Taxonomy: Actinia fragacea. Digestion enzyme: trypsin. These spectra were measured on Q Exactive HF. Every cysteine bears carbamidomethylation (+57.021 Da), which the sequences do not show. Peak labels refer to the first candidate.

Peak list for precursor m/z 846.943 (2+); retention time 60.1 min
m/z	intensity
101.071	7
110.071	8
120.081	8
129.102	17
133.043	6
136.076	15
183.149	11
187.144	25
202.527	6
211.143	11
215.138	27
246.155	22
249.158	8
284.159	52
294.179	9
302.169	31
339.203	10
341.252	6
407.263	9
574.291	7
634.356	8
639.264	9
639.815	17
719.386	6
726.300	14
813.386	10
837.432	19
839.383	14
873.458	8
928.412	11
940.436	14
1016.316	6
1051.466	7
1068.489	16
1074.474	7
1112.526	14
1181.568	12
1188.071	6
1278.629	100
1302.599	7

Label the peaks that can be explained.
101.071 is Q immonium, 136.076 is Y immonium, 183.149 is internal IP-CO, 187.144 is a2, 211.143 is internal IP, 215.138 is b2, 246.155 is y2, 284.159 is b3-H2O, 302.169 is b3, 339.203 is internal PLQ, 639.264 is y5, 639.815 is y11²⁺, 726.300 is y6, 839.383 is y7, 940.436 is y8, 1051.466 is y9-NH3, 1068.489 is y9, 1181.568 is y10, 1278.629 is y11

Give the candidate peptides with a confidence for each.
1. TLSIPLQTISYDDAR: 0.99

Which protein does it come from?
Aminopeptidase NAALADL1-like (LOC116297040, A0A6P8HXE0, Actinia tenebrosa), residues 262 to 276.

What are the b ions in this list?
b2 and b3.